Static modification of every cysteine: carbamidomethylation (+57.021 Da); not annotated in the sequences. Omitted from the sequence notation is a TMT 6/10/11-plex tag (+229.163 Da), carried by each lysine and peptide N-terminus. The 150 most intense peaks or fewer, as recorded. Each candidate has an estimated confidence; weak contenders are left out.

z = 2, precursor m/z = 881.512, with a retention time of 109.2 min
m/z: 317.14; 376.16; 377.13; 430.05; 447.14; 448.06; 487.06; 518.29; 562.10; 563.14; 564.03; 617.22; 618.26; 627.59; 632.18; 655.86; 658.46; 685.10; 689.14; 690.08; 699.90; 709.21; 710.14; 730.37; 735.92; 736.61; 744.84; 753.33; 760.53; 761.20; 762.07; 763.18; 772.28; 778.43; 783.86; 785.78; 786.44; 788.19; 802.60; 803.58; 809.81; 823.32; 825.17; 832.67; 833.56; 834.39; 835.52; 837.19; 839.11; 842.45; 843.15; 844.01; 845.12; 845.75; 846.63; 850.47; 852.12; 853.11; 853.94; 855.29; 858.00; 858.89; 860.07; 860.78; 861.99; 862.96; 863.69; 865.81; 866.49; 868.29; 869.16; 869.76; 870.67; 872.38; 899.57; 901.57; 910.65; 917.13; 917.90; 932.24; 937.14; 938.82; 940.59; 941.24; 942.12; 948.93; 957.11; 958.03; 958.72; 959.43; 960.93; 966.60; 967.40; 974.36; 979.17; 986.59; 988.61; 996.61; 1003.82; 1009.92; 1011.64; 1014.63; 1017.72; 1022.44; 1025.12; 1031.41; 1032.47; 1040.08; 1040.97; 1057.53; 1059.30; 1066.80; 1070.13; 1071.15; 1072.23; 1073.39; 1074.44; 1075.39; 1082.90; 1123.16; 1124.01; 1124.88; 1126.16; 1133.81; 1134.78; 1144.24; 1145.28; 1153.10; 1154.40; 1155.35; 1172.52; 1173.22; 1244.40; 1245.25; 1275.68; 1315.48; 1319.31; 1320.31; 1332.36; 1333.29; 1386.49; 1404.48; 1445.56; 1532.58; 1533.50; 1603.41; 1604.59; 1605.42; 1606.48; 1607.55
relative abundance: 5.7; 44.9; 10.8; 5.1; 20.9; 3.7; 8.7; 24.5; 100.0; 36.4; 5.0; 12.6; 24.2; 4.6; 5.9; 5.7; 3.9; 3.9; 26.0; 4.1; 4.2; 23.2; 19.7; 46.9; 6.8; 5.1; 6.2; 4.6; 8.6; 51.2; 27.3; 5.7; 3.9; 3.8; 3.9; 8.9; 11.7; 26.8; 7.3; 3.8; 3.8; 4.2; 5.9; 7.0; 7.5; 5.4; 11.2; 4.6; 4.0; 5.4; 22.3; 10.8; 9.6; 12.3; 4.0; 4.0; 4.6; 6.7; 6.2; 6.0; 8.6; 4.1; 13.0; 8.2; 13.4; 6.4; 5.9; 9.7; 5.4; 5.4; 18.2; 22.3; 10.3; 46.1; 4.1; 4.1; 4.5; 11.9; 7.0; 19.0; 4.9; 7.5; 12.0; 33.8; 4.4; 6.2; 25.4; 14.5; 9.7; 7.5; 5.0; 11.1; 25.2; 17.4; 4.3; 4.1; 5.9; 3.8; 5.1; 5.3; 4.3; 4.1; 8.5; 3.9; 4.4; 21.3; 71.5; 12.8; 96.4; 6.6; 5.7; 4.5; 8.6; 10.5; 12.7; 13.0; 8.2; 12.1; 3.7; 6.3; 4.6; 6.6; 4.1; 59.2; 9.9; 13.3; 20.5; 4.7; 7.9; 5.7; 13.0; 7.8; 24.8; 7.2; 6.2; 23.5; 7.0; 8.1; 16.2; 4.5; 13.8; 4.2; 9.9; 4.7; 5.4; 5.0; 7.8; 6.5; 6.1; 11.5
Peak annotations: 317.14 b1 | 376.16 y1 | 377.13 y1 iso1 | 447.14 y2 | 448.06 y2 iso1 | 487.06 b3 | 518.29 y3 | 617.22 y4 | 618.26 b4 | 689.14 b5 | 690.08 b5 iso1 | 730.37 y5 | 788.19 b6 | 872.38 p-H2O 2+ | 974.36 y7 | 1032.47 b8 | 1073.39 y8 | 1074.44 y8 iso1 | 1145.28 b9 | 1244.40 b10 | 1245.25 b10 iso1 | 1275.68 y10 | 1315.48 b11 | 1332.36 y11 | 1333.29 y11 iso1 | 1386.49 b12 | 1445.56 y12
Proposed peptides:
1. SLGMAVEDLVAAK 0.99
Molecular formula: C72[13C]8H138N16[15N]2O23S
Calculated monoisotopic mass: 1761.0112 Da
Intensity explained: 29%
Bond coverage: 11 of 12
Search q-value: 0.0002
Protein: Ketimine reductase mu-crystallin (Crym, O54983)
Species: Mus musculus
Neutral mass: 1761.009 Da
Residues whose order the peaks leave open: E7-D8

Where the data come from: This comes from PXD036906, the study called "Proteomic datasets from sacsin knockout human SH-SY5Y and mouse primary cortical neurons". The sample was taken from Mus musculus. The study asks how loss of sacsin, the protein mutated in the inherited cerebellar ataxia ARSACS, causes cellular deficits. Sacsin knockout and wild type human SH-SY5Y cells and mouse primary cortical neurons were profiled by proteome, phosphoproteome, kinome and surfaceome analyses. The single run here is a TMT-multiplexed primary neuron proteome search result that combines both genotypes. The digesting enzyme was trypsin. Fragmentation mode: CID. Low-resolution MS/MS; allow 0.5 m/z on fragment masses.